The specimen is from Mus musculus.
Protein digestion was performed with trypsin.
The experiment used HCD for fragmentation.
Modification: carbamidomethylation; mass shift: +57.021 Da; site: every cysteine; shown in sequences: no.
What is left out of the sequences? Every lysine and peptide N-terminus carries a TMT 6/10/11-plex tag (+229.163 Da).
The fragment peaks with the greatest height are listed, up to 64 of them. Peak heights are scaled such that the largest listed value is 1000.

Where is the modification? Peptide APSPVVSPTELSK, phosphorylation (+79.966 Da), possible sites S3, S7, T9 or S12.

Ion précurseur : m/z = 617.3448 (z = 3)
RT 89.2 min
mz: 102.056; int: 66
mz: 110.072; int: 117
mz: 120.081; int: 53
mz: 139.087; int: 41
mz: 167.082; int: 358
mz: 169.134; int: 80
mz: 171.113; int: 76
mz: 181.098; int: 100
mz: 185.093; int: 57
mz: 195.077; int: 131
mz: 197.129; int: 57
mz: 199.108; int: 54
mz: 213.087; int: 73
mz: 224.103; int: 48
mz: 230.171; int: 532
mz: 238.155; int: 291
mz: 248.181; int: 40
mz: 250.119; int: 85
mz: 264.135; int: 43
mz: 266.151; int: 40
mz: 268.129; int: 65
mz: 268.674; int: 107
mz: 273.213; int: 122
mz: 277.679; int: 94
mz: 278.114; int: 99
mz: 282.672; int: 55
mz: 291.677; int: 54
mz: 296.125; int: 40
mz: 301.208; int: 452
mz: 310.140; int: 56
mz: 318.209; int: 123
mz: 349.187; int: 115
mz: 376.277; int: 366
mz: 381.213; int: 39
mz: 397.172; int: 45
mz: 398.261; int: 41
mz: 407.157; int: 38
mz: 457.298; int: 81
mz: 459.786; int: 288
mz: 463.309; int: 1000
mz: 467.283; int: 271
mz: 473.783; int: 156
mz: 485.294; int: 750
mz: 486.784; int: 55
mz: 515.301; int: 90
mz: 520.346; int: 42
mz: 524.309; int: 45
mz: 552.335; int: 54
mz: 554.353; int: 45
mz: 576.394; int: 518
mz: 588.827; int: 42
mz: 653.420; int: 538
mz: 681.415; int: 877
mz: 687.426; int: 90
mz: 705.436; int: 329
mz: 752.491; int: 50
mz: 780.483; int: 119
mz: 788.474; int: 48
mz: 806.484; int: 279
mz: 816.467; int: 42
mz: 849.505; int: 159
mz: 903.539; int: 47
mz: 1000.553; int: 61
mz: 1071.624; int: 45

The modification is assigned to S7: APSPVVS(+79.97)PTELSK. Modification at S7 explains y(5) at 806.484 and y(6) at 903.539; modification at T9 does not. Placement on S7 fits b(3) at 485.294, b(5) at 681.415 and b(6) at 780.483; placement on S3 does not. It is S7, and not S12, that fits y(2) at 463.309, y(3) at 576.394 and y(4) at 705.436.

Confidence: secure, 99%
Fragment annotation: immonium E (102.056); internal PS-H2O (167.082); internal PV-CO (169.134); internal PT-CO (171.113); internal PT-H2O (181.098); internal PS (185.093); internal PV (197.129); internal PT (199.108); tag ion (230.171); a(1) (273.213); b(1) (301.208); y(1) (376.277); internal PSPV (381.213); b(2) (398.261); a(3) (457.298); y(2) (463.309); b(3)-H2O (467.283); b(3) (485.294); y(7)-H3PO4^2 (486.784); y(3) (576.394); a(5) (653.420); b(5) (681.415); y(4)-H2O (687.426); y(4) (705.436); a(6) (752.491); b(6) (780.483); y(5)-H2O (788.474); y(5) (806.484); b(7)-H3PO4 (849.505); y(6) (903.539); y(8)-H3PO4 (1071.624)